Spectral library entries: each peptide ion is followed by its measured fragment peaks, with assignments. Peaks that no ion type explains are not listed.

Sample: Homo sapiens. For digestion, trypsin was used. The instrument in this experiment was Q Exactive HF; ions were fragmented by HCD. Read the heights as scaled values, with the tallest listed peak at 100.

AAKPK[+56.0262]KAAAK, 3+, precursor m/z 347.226
74.061	3	y1²⁺
84.082	49	immonium K-NH3
101.108	3	immonium K
115.087	26	a2
129.103	100	y1-H2O
130.087	11	y1-NH3
143.082	10	b2
147.113	16	y1
200.140	12	y2-H2O
218.151	6	y2
254.188	2	PK[+56.0262]-CO internal
282.182	7	PK[+56.0262] internal
289.188	4	y3
323.548	3	y9³⁺
360.225	9	y4
376.246	9	b7²⁺
385.251	47	y7²⁺
410.278	8	KPK[+56.0262] internal
440.788	4	y8-NH3²⁺
449.299	19	y8²⁺
481.315	4	AKPK[+56.0262] internal
484.817	12	y9²⁺
488.319	5	y5
538.372	2	KPK[+56.0262]K internal
552.354	5	b5
623.388	6	PK[+56.0262]KAAA internal
672.446	3	y6
680.446	2	b6
751.485	4	b7
769.496	24	y7
Match confidence: 0.90